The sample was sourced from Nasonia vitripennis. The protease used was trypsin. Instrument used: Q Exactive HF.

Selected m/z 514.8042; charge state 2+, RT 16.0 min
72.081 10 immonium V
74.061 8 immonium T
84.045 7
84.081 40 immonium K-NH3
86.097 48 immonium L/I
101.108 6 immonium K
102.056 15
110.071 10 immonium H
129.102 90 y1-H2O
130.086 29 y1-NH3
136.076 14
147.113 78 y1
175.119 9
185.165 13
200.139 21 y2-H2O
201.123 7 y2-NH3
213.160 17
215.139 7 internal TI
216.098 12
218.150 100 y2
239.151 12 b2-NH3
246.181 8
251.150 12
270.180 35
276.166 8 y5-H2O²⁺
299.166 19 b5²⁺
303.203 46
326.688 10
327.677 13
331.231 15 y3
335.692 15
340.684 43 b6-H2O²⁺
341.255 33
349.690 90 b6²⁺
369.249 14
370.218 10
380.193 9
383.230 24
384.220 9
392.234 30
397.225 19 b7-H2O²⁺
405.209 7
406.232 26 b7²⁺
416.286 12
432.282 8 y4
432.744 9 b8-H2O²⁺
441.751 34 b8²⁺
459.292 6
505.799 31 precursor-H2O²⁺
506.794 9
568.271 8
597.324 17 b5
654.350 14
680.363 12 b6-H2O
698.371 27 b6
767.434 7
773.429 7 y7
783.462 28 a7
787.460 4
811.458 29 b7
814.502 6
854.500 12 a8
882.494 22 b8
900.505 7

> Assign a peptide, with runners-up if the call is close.
VRFGHTIAK (99%)

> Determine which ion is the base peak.
At m/z 218.150 the ion is y2, which denotes the last 2 residues (AK), charge 1+.

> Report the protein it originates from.
Protein disulfide-isomerase (A0A7M7G183), residues 182 to 190.

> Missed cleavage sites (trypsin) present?
The missed-cleavage count is 1, with no cut after R2.